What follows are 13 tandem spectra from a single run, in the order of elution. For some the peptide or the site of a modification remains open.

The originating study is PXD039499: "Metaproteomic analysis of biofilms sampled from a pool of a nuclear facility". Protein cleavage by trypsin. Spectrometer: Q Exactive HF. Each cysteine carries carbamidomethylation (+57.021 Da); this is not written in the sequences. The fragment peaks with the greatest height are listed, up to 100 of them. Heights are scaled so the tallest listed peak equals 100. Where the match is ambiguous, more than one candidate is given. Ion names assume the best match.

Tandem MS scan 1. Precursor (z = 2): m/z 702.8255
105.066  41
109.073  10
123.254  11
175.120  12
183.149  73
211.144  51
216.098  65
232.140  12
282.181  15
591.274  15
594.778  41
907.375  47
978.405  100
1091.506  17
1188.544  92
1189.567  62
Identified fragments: [(175.120, "y1 +R"), (232.140, "y2 +G"), (591.274, "y5 +TEE"), (907.375, "y8 +SND"), (978.405, "y9 +A"), (1091.506, "y10 +I"), (1188.544, "y11 +P"), (594.778, "y11^2"), (216.098, "b2 +SQ"), (183.149, "int(PI-28)"), (211.144, "int(PI)"), (282.181, "int(PIA)")]
Candidate: SQPIASNDTEEGR with an M+1 precursor, probability 99%
Chemical formula: C55H90N18O25 | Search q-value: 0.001 | Observed mass: 1403.636 Da (M+1 peak) | Residues the ladder does not order: S1-Q2, S6-D8, T9-E11

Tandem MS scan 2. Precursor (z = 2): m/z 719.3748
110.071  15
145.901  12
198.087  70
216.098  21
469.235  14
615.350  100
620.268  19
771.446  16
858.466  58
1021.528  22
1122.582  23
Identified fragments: [(615.350, "y6"), (771.446, "y8 +GV"), (858.466, "y9 +S"), (1021.528, "y10 +Y"), (1122.582, "y11 +T"), (216.098, "b3 +GSA"), (198.087, "b3-18")]
Candidate: GSAVTYSGVPSGQVK with an M+1 precursor, probability 90%
Chemical formula: C62H101N17O22 | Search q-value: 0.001 | Observed mass: 1436.735 Da (M+1 peak) | Residues the ladder does not order: G1-A3, G8-V9, P10-K15

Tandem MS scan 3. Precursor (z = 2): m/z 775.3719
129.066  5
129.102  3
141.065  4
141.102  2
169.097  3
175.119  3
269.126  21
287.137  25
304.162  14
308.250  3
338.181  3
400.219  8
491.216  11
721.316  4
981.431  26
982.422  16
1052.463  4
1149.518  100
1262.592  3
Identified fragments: [(175.119, "y1 +R"), (304.162, "y2 +E"), (721.316, "y6"), (981.431, "y8 +PY"), (491.216, "y8^2"), (1052.463, "y9 +A"), (1149.518, "y10 +P"), (1262.592, "y11 +L"), (287.137, "b3 +ASQ"), (400.219, "b4 +L"), (141.065, "b2-18"), (269.126, "b3-18"), (141.102, "int(PA-28)"), (169.097, "int(PA)")]
Candidate: ASQLPAPYNTSDER with an M+1 precursor, probability 99%
Chemical formula: C65H101N19O25 | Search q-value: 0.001 | Observed mass: 1548.729 Da (M+1 peak) | Residues the ladder does not order: A1-Q3, P7-Y8, N9-D12

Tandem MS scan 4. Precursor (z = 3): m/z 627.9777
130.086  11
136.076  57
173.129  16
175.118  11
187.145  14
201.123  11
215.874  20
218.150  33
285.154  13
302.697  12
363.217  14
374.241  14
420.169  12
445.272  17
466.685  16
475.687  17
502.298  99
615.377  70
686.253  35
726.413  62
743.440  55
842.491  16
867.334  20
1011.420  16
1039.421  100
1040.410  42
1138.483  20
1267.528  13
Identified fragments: [(218.150, "y2 +AK"), (374.241, "y4 +GV"), (445.272, "y5 +A"), (502.298, "y6 +G"), (615.377, "y7 +L"), (743.440, "y8 +Q"), (867.334, "b7"), (1039.421, "b9 +TA"), (1138.483, "b10 +V"), (130.086, "y1-17"), (201.123, "y2-17"), (726.413, "y8-17"), (686.253, "b6-18"), (475.687, "b8-18^2"), (1011.420, "a9"), (285.154, "int(GAGV)"), (136.076, "Imm-Y")]
Candidate: EMDRDGYTAVQLGAGVAK with an M+1 precursor, probability 90%
Chemical formula: C79H129N23O28S | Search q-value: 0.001 | Observed mass: 1880.911 Da (M+1 peak) | Residues the ladder does not order: E1-Y7, T8-A9, G15-V16, A17-K18

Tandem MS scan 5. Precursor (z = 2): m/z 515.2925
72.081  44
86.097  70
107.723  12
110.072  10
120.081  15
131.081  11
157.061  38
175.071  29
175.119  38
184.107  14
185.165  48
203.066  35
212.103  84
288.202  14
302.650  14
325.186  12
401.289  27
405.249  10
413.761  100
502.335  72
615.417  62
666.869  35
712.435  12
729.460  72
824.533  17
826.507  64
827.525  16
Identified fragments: [(175.119, "y1 +R"), (288.202, "y2 +L"), (401.289, "y3 +L"), (502.335, "y4 +T"), (615.417, "y5 +L"), (729.460, "y6 +N"), (826.507, "y7 +P"), (413.761, "y7^2"), (203.066, "b2 +SD"), (712.435, "y6-17"), (405.249, "y7-17^2"), (175.071, "a2"), (184.107, "int(PN-28)"), (212.103, "int(PN)"), (325.186, "int(PNL)"), (86.097, "Imm-L/I")]
Candidate: SDPNLTLLR with an M+1 precursor, probability 99%
Chemical formula: C44H77N13O15 | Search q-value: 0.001 | Observed mass: 1028.570 Da (M+1 peak) | Residues the ladder does not order: S1-D2

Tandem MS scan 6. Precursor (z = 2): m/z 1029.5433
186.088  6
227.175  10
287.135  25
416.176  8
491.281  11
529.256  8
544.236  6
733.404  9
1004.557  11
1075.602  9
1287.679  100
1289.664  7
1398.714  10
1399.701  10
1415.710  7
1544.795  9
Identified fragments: [(491.281, "y5"), (733.404, "y7 +EI"), (1004.557, "y10 +GTI"), (1075.602, "y11 +A"), (1287.679, "y13 +PD"), (1415.710, "y14 +Q"), (1544.795, "y15 +E"), (227.175, "b2 +LI"), (1398.714, "y14-17"), (186.088, "int(GQ)"), (287.135, "int(TGQ)"), (416.176, "int(TGQE)")]
Candidate: LITGQEQPDAGTIEIGSTVK with an M+1 precursor, probability 90%
Chemical formula: C88H149N23O33 | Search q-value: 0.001 | Observed mass: 2057.072 Da (M+1 peak) | Residues the ladder does not order: T3-Q5, P8-D9, G11-I13, E14-I15, G16-K20

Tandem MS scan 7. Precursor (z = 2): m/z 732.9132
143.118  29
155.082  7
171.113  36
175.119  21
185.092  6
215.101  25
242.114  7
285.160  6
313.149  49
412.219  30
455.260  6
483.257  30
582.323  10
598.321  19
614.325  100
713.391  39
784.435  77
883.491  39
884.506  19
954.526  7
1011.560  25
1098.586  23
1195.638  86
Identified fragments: none made
Candidate: no peptide assigned
Observed mass: 1463.812 Da

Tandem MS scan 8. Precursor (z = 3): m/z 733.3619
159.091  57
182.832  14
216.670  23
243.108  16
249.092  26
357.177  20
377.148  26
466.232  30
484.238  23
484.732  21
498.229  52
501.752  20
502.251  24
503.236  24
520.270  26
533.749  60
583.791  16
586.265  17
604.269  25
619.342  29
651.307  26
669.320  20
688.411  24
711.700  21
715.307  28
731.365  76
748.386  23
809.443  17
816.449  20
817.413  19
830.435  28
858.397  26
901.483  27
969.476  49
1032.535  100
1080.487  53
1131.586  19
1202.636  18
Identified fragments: [(688.411, "y6"), (816.449, "y7 +Q"), (1032.535, "y9 +SE"), (1131.586, "y10 +V"), (1202.636, "y11 +A"), (817.413, "y14^2 +FFH"), (858.397, "b6"), (498.229, "b7^2 +H"), (533.749, "b8^2 +A"), (711.700, "parent-64^3"), (357.177, "int(EQV)"), (503.236, "int(FFHA)")]
Candidate: YM(ox)RPFFHAVSEQVEALTR with an M+1 precursor, probability 75% or YMRP(ox)FFHAVSEQVEALTR with an M+1 precursor, probability 5%
These differ only in where the modification sits.
Observed mass: 2197.064 Da (M+1 peak)

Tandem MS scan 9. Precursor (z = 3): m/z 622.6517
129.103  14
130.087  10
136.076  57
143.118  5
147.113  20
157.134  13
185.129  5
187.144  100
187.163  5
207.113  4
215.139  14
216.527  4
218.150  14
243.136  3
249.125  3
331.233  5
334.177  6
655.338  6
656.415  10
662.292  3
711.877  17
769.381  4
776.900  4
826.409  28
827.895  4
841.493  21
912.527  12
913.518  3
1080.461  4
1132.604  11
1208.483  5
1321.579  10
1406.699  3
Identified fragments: [(147.113, "y1 +K"), (218.150, "y2 +A"), (331.233, "y3 +I"), (711.877, "y11^2"), (769.381, "y12^2 +D"), (826.409, "y13^2 +N"), (215.139, "b2 +TL"), (129.103, "y1-18"), (130.087, "y1-17"), (187.144, "a2"), (157.134, "int(IA-28)"), (185.129, "int(IA)"), (136.076, "Imm-Y")]
Candidate: TLNDMR(me)QEYEQLIAK, probability 15% or TLNDMRQE(me)YEQLIAK, probability 10% or TLNDMRQEYE(me)QLIAK, probability 10%
These differ only in where the modification sits.
Observed mass: 1864.933 Da

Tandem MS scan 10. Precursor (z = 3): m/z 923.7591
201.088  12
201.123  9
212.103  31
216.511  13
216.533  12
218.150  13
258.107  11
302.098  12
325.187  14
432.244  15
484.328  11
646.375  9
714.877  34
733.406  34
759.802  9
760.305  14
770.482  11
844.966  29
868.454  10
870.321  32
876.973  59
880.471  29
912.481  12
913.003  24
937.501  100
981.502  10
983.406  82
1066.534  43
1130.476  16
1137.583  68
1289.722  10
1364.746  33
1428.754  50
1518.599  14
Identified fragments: [(218.150, "y2 +AK"), (432.244, "y4 +DV"), (646.375, "y6 +TI"), (733.406, "y7 +S"), (880.471, "y8 +F"), (937.501, "y9 +G"), (1066.534, "y10 +E"), (1137.583, "y11 +A"), (870.321, "b8"), (983.406, "b9 +I"), (1130.476, "b10 +F"), (1518.599, "b14"), (759.802, "b14^2"), (201.123, "y2-17"), (201.088, "int(EA)"), (258.107, "int(AEG)"), (302.098, "int(DEG)"), (760.305, "b14^2+i")]
Candidate: SGPCMHEAIFSDEGLAEGFSTIDVAK with an M+1 precursor, probability 90%
Chemical formula: C119H182N30O42S2 | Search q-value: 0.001 | Observed mass: 2768.255 Da (M+1 peak) | Residues the ladder does not order: S1-A8, S11-G14, T21-I22, D23-V24, A25-K26

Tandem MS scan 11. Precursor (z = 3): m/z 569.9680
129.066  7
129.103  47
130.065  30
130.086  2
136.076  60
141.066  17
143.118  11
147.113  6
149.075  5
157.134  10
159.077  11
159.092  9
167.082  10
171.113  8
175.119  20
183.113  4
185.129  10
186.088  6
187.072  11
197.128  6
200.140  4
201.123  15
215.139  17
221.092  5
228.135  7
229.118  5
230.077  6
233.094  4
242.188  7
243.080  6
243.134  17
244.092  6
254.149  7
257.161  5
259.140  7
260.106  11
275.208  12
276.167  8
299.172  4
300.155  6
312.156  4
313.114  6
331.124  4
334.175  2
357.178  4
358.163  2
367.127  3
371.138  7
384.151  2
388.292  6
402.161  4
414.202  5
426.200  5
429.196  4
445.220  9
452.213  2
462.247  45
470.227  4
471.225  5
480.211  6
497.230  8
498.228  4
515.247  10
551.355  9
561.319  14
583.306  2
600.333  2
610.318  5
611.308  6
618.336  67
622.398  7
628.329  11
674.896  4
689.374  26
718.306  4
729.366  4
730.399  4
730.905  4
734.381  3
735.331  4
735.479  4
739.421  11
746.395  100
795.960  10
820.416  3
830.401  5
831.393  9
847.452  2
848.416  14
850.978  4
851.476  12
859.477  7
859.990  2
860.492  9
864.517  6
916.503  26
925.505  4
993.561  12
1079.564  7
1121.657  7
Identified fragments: [(175.119, "y1 +R"), (276.167, "y2 +T"), (462.247, "y3 +W"), (561.319, "y4 +V"), (618.336, "y5 +G"), (689.374, "y6 +A"), (746.395, "y7 +G"), (859.477, "y8 +L"), (916.503, "y9 +G"), (1079.564, "y10 +Y"), (185.129, "b2 +IA"), (299.172, "b3 +N"), (414.202, "b4 +D"), (515.247, "b5 +T"), (628.329, "b6 +L"), (848.416, "b8 +YG"), (259.140, "y2-17"), (445.220, "y3-17"), (729.366, "y7-17"), (610.318, "b6-18"), (611.308, "b6-17"), (830.401, "b8-18"), (831.393, "b8-17"), (157.134, "a2"), (600.333, "a6"), (820.416, "a8"), (129.066, "int(GA)"), (143.118, "int(GL-28)"), (171.113, "int(GL)"), (186.088, "int(AN)"), (197.128, "int(TL-18)"), (215.139, "int(TL)"), (221.092, "int(YG)"), (228.135, "int(GLG)"), (230.077, "int(ND)"), (313.114, "int(NDT-18)"), (331.124, "int(NDT)"), (334.175, "int(LYG)"), (402.161, "int(ANDT)"), (136.076, "Imm-Y"), (159.092, "Imm-W")]
Candidate: IANDTLYGLGAGVWTR with an M+1 precursor, probability 99%
Chemical formula: C77H119N21O23 | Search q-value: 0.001 | Observed mass: 1706.882 Da (M+1 peak) | Residues the ladder does not order: I1-A2

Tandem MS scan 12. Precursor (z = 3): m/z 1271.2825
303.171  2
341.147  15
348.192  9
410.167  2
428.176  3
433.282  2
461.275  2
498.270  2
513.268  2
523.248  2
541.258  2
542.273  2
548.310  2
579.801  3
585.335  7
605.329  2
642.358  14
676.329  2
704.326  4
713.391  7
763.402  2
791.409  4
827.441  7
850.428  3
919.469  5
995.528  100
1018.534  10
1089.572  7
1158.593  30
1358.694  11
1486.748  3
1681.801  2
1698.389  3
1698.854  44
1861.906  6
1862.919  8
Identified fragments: [(585.335, "y5"), (642.358, "y6 +G"), (713.391, "y7 +A"), (827.441, "y8 +N"), (995.528, "y10 +PA"), (498.270, "y10^2"), (1158.593, "y11 +Y"), (579.801, "y11^2"), (1358.694, "y13 +SL"), (1486.748, "y14 +Q"), (1698.854, "y16 +PD"), (1861.906, "y17 +Y"), (348.192, "b3 +AIY"), (461.275, "b4 +L"), (548.310, "b5 +S"), (605.329, "b6 +G"), (791.409, "b7 +W"), (919.469, "b8 +Q"), (1018.534, "b9 +V"), (1089.572, "b10 +A"), (1681.801, "y16-17"), (433.282, "a4"), (341.147, "int(PDQ)"), (428.176, "int(PDQS)"), (704.326, "int(PDQSLY)"), (1862.919, "y17+i")]
Candidate: AIYLSGWQVAADANTAGQMYPDQSLYPANAGPELAR with an M+2 precursor, probability 95%
Chemical formula: C169H253N45O54S | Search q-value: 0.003 | Observed mass: 3810.826 Da (M+2 peak) | Residues the ladder does not order: A1-Y3, A11-M19, P21-D22, S24-L25, P27-A28, P32-R36

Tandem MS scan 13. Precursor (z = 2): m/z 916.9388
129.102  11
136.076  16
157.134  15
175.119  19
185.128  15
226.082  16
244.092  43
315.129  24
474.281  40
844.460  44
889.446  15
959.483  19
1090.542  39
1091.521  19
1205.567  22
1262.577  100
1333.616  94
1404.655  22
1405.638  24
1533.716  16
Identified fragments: [(175.119, "y1 +R"), (474.281, "y3 +WL"), (844.460, "y7"), (959.483, "y8 +D"), (1090.542, "y9 +M"), (1205.567, "y10 +D"), (1262.577, "y11 +G"), (1333.616, "y12 +A"), (1404.655, "y13 +A"), (1533.716, "y14 +E"), (185.128, "b2 +AL"), (157.134, "a2"), (226.082, "int(NE-18)"), (244.092, "int(NE)"), (315.129, "int(NEA)")]
Candidate: ALNEAAGDMDAALDWLR with an M+1 precursor, probability 99%
Chemical formula: C78H122N22O27S | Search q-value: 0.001 | Observed mass: 1831.863 Da (M+1 peak) | Residues the ladder does not order: A1-L2, A11-D14, W15-L16